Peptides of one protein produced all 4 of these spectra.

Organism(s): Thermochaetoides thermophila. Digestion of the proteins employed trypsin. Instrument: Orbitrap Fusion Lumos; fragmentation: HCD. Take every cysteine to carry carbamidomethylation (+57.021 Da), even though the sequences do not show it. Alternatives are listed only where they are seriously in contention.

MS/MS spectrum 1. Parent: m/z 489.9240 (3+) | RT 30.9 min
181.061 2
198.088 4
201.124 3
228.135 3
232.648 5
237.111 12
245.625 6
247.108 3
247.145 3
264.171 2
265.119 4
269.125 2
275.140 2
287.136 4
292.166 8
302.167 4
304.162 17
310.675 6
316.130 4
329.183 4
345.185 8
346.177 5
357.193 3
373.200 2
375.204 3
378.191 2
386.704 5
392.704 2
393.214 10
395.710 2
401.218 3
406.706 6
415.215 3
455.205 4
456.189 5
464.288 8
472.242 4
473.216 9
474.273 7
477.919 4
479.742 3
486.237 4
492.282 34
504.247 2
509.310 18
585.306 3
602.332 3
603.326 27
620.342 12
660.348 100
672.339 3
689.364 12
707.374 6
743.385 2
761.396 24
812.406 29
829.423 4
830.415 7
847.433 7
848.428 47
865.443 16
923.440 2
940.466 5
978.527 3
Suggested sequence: KYTVQSTGIWER
Confidence: 0.99
Ion assignments:
304.162  y(2) +ER
245.625  y(3)++ +W
603.326  y(4) +I
302.167  y(4)++
660.348  y(5) +G
761.396  y(6) +T
848.428  y(7) +S
292.166  b(2) +KY
393.214  b(3) +T
492.282  b(4) +V
620.342  b(5) +Q
310.675  b(5)++
707.374  b(6) +S
865.443  b(8) +TG
978.527  b(9) +I
287.136  y(2)-NH3
473.216  y(3)-NH3
237.111  y(3)-NH3++
743.385  y(6)-H2O
830.415  y(7)-H2O
479.742  y(8)-H2O++
275.140  b(2)-NH3
375.204  b(3)-H2O
474.273  b(4)-H2O
602.332  b(5)-H2O
689.364  b(6)-H2O
345.185  b(6)-H2O++
395.710  b(7)-H2O++
847.433  b(8)-H2O
264.171  a(2)
464.288  a(4)
201.124  internal-TV
228.135  internal-VQ
247.108  internal-YT-H2O
265.119  internal-YT
316.130  internal-WE
329.183  internal-TVQ
357.193  internal-GIW
486.237  internal-GIWE

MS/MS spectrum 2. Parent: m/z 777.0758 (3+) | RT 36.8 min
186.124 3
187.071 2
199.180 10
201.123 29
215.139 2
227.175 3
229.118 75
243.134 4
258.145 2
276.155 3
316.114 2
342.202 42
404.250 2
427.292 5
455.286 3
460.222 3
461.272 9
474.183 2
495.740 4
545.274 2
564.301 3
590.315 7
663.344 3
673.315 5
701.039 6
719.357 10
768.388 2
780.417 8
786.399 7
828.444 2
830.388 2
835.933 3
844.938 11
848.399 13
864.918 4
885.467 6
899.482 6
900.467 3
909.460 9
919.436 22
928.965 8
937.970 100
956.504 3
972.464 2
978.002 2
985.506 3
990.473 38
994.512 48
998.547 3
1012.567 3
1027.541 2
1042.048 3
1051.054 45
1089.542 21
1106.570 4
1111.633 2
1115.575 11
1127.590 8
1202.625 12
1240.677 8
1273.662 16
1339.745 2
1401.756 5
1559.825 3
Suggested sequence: VELIGEEGTKALVAAEEEGKEK
Confidence: 0.99
Ion assignments:
276.155  y(2) +EK
404.250  y(3) +K
461.272  y(4) +G
590.315  y(5) +E
719.357  y(6) +E
848.399  y(7) +E
919.436  y(8) +A
460.222  y(8)++
990.473  y(9) +A
495.740  y(9)++
1089.542  y(10) +V
545.274  y(10)++
1202.625  y(11) +L
1273.662  y(12) +A
1401.756  y(13) +K
1559.825  y(15) +GT
780.417  y(15)++
844.938  y(16)++ +E
909.460  y(17)++ +E
937.970  y(18)++ +G
994.512  y(19)++ +I
663.344  y(19)+++
1051.054  y(20)++ +L
701.039  y(20)+++
1115.575  y(21)++ +E
229.118  b(2) +VE
342.202  b(3) +L
455.286  b(4) +I
1127.590  b(11)
564.301  b(11)++
1240.677  b(12) +L
1339.745  b(13) +V
1027.541  b(20)++
258.145  y(2)-H2O
830.388  y(7)-H2O
972.464  y(9)-H2O
835.933  y(16)-H2O++
928.965  y(18)-H2O++
985.506  y(19)-H2O++
1042.048  y(20)-H2O++
1106.570  y(21)-H2O++
201.123  a(2)
427.292  a(4)
186.124  internal-GK
187.071  internal-GE
199.180  internal-LI-CO
215.139  internal-EL-CO
227.175  internal-LI
243.134  internal-EL
316.114  internal-GEE

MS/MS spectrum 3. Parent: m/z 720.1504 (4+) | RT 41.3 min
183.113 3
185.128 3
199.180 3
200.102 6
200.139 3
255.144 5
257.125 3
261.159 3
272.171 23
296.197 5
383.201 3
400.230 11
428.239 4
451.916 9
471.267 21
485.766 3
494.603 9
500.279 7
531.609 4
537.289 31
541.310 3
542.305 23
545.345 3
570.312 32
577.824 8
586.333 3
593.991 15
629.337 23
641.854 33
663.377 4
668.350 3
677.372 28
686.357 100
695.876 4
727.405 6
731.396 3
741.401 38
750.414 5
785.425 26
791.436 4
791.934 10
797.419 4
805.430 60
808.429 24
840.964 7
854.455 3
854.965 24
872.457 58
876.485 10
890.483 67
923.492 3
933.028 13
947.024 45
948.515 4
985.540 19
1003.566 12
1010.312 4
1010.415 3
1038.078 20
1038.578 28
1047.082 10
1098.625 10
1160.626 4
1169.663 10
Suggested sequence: RNYPRPSVIAQAQQVALLSVGSAAQPR
Confidence: 0.99
Ion assignments:
272.171  y(2) +PR
400.230  y(3) +Q
471.267  y(4) +A
542.305  y(5) +A
629.337  y(6) +S
686.357  y(7) +G
785.425  y(8) +V
872.457  y(9) +S
985.540  y(10) +L
1098.625  y(11) +L
1169.663  y(12) +A
485.766  b(8)++
577.824  b(10)++ +IA
641.854  b(11)++ +Q
428.239  b(11)+++
677.372  b(12)++ +A
451.916  b(12)+++
741.401  b(13)++ +Q
494.603  b(13)+++
805.430  b(14)++ +Q
537.289  b(14)+++
854.965  b(15)++ +V
570.312  b(15)+++
890.483  b(16)++ +A
593.991  b(16)+++
947.024  b(17)++ +L
1003.566  b(18)++ +L
1047.082  b(19)++ +S
750.414  b(21)+++ +VG
255.144  y(2)-NH3
383.201  y(3)-NH3
668.350  y(7)-H2O
1038.078  b(19)-H2O++
1038.578  b(19)-NH3++
185.128  internal-IA
200.102  internal-AQ
257.125  internal-QQ

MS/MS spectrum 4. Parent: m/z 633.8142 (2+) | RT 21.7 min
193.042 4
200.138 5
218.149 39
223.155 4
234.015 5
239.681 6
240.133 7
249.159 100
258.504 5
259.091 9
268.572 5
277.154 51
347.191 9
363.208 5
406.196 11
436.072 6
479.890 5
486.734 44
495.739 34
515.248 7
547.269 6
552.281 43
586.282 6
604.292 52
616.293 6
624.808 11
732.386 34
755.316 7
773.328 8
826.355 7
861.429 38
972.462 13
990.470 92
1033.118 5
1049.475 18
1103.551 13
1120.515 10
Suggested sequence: YLEEKGAEEAK
Confidence: 0.99
Ion assignments:
218.149  y(2) +AK
347.191  y(3) +E
547.269  y(5) +AE
604.292  y(6) +G
732.386  y(7) +K
861.429  y(8) +E
990.470  y(9) +E
495.739  y(9)++
1103.551  y(10) +L
552.281  y(10)++
277.154  b(2) +YL
406.196  b(3) +E
1049.475  b(9)
1120.515  b(10) +A
200.138  y(2)-H2O
586.282  y(6)-H2O
972.462  y(9)-H2O
486.734  y(9)-H2O++
249.159  a(2)
624.808  precursor-H2O++
259.091  internal-EE

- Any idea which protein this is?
  NADH-ubiquinone oxidoreductase-like protein (CTHT_0063510, G0SEF0, Chaetomium thermophilum).

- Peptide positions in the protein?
  KYTVQSTGIWER (19-30), RNYPRPSVIAQAQQVALLSVGSAAQPR (87-113), VELIGEEGTKALVAAEEEGKEK (114-135), YLEEKGAEEAK (140-150).

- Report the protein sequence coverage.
  72 of 189 residues (38%).